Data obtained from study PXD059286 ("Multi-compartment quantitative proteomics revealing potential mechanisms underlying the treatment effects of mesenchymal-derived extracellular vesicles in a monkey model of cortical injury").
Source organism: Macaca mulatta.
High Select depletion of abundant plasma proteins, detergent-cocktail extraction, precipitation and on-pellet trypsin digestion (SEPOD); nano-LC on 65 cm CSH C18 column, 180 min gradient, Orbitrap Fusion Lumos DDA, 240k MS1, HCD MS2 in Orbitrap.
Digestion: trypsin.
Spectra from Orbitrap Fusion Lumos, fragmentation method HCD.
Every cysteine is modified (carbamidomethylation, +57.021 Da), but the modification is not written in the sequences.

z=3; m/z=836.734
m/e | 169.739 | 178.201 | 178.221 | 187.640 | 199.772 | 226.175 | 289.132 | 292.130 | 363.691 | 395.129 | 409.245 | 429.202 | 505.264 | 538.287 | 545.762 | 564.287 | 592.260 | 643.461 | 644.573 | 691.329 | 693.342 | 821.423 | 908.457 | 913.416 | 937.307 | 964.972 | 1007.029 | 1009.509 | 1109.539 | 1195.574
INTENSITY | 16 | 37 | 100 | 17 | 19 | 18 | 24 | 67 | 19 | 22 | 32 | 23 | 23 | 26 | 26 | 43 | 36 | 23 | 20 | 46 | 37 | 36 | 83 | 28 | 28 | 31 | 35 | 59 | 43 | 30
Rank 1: YQCKLGYITADGETSGSITCRK
How sure: very likely
Modifications: only the fixed ones; Calculated monoisotopic mass: 2507.1785 Da; Matched intensity: 53%; Bond coverage: 10 of 21; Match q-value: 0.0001; Neutral mass: 2507.180 Da
Explained peaks:
| m/z | ion |
|---|---|
| 289.13 | internal CK |
| 292.13 | b2+ |
| 505.26 | y9++ |
| 564.29 | y4+ |
| 691.33 | y13++ |
| 693.34 | b5+ |
| 821.42 | y7+ |
| 908.46 | y8+ |
| 913.42 | b7+ |
| 964.97 | y18++ |
| 1009.51 | y9+ |
| 1109.54 | b9-H2O+ |
| 1195.57 | y11+ |